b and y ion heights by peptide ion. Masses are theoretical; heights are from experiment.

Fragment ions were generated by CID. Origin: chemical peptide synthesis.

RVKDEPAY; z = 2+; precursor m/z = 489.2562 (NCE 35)
182.08 7 y1
253.12 12 y2
256.18 5 b2
314.67 1 b5++
350.17 28 y3
363.20 14 b6++
384.27 5 b3
398.72 100 b7++
479.21 9 y4
499.30 36 b4
628.34 49 b5
722.34 1 y6
725.39 2 b6
796.43 9 b7
821.40 1 y7

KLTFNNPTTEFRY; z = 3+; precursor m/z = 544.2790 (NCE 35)
358.17 20 y5++
457.22 27 y7++
458.75 87 b8++
485.25 33 y3
509.27 13 b9++
573.79 13 b10++
614.29 40 y4
715.34 100 y5
718.39 27 b6
725.38 27 b12++
916.49 7 b8

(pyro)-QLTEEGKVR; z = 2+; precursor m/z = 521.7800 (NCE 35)
175.12 12 y1
225.12 7 b2
230.16 1 y4++
274.19 25 y2
294.68 4 y5++
326.17 22 b3
359.20 5 y6++
402.28 10 y3
409.72 42 y7++
434.72 2 b8++
455.21 6 b4
459.30 100 y4
466.26 3 y8++
584.26 5 b5
588.35 71 y5
641.28 2 b6
717.39 20 y6
769.37 2 b7
818.44 5 y7
868.44 10 b8

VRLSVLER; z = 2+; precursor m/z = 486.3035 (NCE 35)
175.12 39 y1
256.18 14 b2
304.16 3 y2
334.73 2 b6++
369.26 3 b3
417.25 10 y3
436.77 7 y7++
456.29 10 b4
516.31 7 y4
555.36 15 b5
603.35 29 y5
668.45 41 b6
716.43 80 y6
797.49 100 b7

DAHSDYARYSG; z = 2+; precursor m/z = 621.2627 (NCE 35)
324.13 18 b3
326.13 2 y3
411.16 7 b4
458.70 10 b8++
482.24 9 y4
526.19 21 b5
528.23 100 y9++
540.23 18 b9++
553.27 12 y5
563.75 31 y10++
583.75 49 b10++
689.25 6 b6
716.34 25 y6
760.29 6 b7
831.36 29 y7
916.39 4 b8
918.40 70 y8

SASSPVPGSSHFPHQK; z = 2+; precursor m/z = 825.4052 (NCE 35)
412.23 4 y3
430.19 2 b5
509.28 19 y4
529.26 8 b6
561.28 16 y10++
626.31 1 b7
656.35 4 y5
659.34 17 y12++
683.34 1 b8
688.32 2 b14++
702.85 9 y13++
746.37 8 y14++
752.35 15 b15++
770.37 3 b9
781.89 3 y15++
793.41 6 y6
880.44 5 y7
967.47 2 y8
994.46 7 b11
1024.50 2 y9
1121.55 100 y10
1141.53 23 b12
1220.62 3 y11
1317.67 9 y12
1375.64 5 b14
1503.70 1 b15

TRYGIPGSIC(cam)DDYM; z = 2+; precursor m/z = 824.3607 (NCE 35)
313.12 3 y2
478.24 2 b4
591.32 92 b5
610.79 1 b11++
668.30 2 b12++
688.38 2 b6
703.21 6 y5
745.40 4 b7
749.84 39 b13++
832.43 1 b8
945.52 11 b9
1057.40 100 y9
1105.55 3 b10
1170.48 1 y10
1220.57 2 b11
1335.60 5 b12
1390.57 3 y12

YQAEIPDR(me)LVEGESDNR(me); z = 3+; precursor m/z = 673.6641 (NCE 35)
292.13 13 b2
303.18 4 y2
317.64 1 y5++
363.17 3 b3
418.20 2 y3
492.21 3 b4
505.24 2 y4
550.79 3 b9++
600.32 10 b10++
601.81 1 y10++
605.29 8 b5
634.28 1 y5
664.85 9 b11++
691.30 5 y6
693.36 1 b12++
707.85 42 y12++
757.88 3 b13++
764.39 16 y13++
801.39 2 b14++
820.34 9 y7
828.91 19 y14++
858.91 4 b15++
864.43 100 y15++
915.93 2 b16++
919.41 2 y8
928.46 1 y16++